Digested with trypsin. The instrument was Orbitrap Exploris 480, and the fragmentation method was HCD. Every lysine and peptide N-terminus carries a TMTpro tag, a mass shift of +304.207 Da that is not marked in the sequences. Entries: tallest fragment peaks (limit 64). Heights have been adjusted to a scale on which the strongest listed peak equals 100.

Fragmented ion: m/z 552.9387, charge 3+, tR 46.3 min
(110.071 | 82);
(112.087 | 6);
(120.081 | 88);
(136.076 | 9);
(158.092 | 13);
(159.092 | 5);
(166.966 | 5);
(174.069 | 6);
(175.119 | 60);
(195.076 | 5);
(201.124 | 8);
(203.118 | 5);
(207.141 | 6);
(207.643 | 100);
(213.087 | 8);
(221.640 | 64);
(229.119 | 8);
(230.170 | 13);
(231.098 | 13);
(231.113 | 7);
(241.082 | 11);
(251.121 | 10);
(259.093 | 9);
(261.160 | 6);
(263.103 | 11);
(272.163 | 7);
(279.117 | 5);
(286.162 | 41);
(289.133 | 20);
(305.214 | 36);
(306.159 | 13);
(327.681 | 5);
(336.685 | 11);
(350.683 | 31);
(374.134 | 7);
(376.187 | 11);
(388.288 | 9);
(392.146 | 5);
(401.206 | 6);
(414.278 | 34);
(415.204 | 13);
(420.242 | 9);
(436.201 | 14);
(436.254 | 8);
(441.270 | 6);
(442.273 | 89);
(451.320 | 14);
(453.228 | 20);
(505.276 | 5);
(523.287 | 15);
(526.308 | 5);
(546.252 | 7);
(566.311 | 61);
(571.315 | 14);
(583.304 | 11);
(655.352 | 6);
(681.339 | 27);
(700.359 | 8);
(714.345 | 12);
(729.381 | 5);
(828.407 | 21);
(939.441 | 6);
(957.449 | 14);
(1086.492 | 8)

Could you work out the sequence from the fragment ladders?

Precursor m/z = 552.9387, charge = 3+, neutral mass = 1655.794 Da.

y fragments, read from the C-terminus, starting with one water and one proton (19.018):
y1 175.119: +156.101 = R
y2 306.159: +131.040 = M
y3 453.228: +147.069 = F
y4 566.311: +113.083 = L/I
y5 681.339: +115.028 = D
y6 828.407: +147.068 = F
y7 957.449: +129.042 = E
y8 1086.492: +129.043 = E
Difference between MH+ and the last y ion: 570.31 = maybe E + H, after taking off the terminal +304.21; order not shown

The b series is read from the N-terminus and starts from a proton (1.007):
b1 442.273: +441.266 = H with the terminal +304.21
b2 571.315: +129.042 = E
b3 700.359: +129.044 = E

The peptide assignment is HEEEFDLFMR, for which the calculated mass is 1655.794 Da. The masses do not tell L from I, so that choice is not read from the ladders.

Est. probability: 99%
Assignments: 110.071 -> imm. H; 112.087 -> imm. R-17; 120.081 -> imm. F; 158.092 -> y(1)-17; 175.119 -> y(1); 201.124 -> int. DL-28; 221.640 -> b(1)^2; 229.119 -> int. DL; 231.098 -> int. EE-28; 241.082 -> int. EE-18; 251.121 -> int. FM-28; 259.093 -> int. EE; 261.160 -> int. LF; 263.103 -> int. FD; 279.117 -> int. FM; 286.162 -> b(2)^2; 289.133 -> y(2)-17; 305.214 -> intact tag; 306.159 -> y(2); 350.683 -> b(3)^2; 374.134 -> int. EFD-18; 376.187 -> int. FDL; 392.146 -> int. EFD; 414.278 -> a(1); 415.204 -> b(4)^2; 436.201 -> y(3)-17; 442.273 -> b(1); 453.228 -> y(3); 546.252 -> b(6)^2; 566.311 -> y(4); 571.315 -> b(2); 681.339 -> y(5); 700.359 -> b(3); 828.407 -> y(6); 939.441 -> y(7)-18; 957.449 -> y(7); 1086.492 -> y(8)